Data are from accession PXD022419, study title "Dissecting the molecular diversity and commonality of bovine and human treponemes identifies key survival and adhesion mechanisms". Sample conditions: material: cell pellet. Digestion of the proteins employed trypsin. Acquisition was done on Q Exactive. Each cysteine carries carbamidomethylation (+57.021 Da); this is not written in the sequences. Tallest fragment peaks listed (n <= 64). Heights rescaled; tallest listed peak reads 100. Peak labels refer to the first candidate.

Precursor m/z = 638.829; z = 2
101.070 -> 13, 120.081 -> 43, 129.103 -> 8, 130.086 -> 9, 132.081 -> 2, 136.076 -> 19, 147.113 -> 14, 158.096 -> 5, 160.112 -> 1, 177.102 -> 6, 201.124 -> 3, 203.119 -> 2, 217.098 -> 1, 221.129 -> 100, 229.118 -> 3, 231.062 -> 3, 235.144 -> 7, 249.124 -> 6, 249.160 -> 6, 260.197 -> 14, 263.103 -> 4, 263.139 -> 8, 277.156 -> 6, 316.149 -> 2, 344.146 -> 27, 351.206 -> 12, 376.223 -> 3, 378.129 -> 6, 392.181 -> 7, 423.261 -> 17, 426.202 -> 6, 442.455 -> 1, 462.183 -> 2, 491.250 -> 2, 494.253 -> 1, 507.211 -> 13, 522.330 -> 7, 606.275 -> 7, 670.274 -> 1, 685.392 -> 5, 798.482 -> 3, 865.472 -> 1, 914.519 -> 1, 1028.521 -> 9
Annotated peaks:
147.113	y1+ +K
260.197	y2+ +L
423.261	y3+ +Y
522.330	y4+ +V
685.392	y5+ +Y
798.482	y6+ +L
249.124	b2+ +TF
129.103	y1-H2O+
130.086	y1-NH3+
221.129	a2+
201.124	internal-DL-CO
229.118	internal-DL
231.062	internal-DD
235.144	internal-YV-CO
249.160	internal-LY-CO
263.103	internal-FD
263.139	internal-YV
277.156	internal-LY
344.146	internal-DDL
376.223	internal-LYV
378.129	internal-FDD
392.181	internal-DLY
426.202	internal-YVY
491.250	internal-DLYV
507.211	internal-DDLY
120.081	immonium F
136.076	immonium Y
Proposed peptide: TFDDLYVYLK
P(correct): 99%
Alternatives: -
Chemical formula: C62H89N11O18
Intensity explained: 84%
Bond coverage: 7 of 9
Protein match: Extracellular solute-binding protein (HMPREF9195_01649, A0AA87TEN7)
Observed mass: 1275.643 Da
Order taken from the database: T1-F2